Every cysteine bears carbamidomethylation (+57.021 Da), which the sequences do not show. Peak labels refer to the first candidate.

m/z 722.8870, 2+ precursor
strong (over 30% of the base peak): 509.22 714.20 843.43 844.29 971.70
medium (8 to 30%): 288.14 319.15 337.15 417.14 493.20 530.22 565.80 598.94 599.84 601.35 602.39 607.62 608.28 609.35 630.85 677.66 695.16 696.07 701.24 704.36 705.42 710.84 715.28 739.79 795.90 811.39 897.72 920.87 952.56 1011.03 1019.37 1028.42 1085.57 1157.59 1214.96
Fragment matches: 288.14: y2, 417.14: y3, 530.22: y4, 601.35: y5, 843.43: y7, 971.70: y8, 1085.57: y9, 1028.42: b9, 1157.59: b10
Proposed peptide: TEENKELAIELR
ID confidence: confident, 99%
Modified residues: none
Formula: C61H105N17O23
Precursor error: +1.7 ppm
Intensity explained: 32%
Residues the ladder does not order: T1-E3, E6-L7, L11-R12

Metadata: Sample organism: Canis lupus familiaris. Conditions of this sample: strain: MDCK; material: extracellular vesicles from conditioned medium; medium: MEM with 5% exosome-depleted FBS; extract: ultracentrifugation pellet, tryptic digest. Peptides were generated by digestion with trypsin. MS instrument: LTQ Orbitrap Elite. Fragment m/z values are accurate only to about 0.5.